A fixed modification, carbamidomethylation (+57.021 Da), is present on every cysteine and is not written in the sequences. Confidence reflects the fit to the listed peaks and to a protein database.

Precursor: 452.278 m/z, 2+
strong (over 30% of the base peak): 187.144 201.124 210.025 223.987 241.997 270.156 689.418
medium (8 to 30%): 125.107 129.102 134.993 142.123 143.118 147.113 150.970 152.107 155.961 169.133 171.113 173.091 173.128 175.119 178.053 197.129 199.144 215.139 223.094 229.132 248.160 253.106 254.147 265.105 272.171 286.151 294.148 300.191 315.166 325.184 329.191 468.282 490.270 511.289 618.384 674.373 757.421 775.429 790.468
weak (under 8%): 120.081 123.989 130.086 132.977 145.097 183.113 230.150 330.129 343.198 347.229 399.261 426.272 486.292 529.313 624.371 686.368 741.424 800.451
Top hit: LTAASLVTK, almost certain
Elemental formula: C40H74N10O13 | Calculated monoisotopic mass: 902.5437 Da | Matched intensity: 25% | Cleavages seen: 6 of 8 | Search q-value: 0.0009 | Observed mass: 902.541 Da
Annotation: y1-18 at 129.10, y1-17 at 130.09, y1 at 147.11, a2 at 187.14, b2-18 at 197.13, b2 at 215.14, y2-18 at 230.15, y2 at 248.16, internal SLV at 300.19, internal AASL at 343.20, y3 at 347.23, y6 at 618.38, y7 at 689.42, y8 at 790.47

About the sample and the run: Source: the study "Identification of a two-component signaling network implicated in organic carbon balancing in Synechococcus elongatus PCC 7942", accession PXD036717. Source organism: Synechococcus elongatus PCC 7942 = FACHB-805. Sample details: strain: PCC 7942; material: cells; genotype: sucrose export strain (CscB-SPS); extract: streptavidin-enriched biotinylated proteins; comparison: ManS-APEX2 bait versus parent strain without fusion. Proteolytic enzyme: trypsin. The spectra were recorded on Q Exactive. Processing: isotope clusters collapsed and converted to charge 1; other peaks left as measured.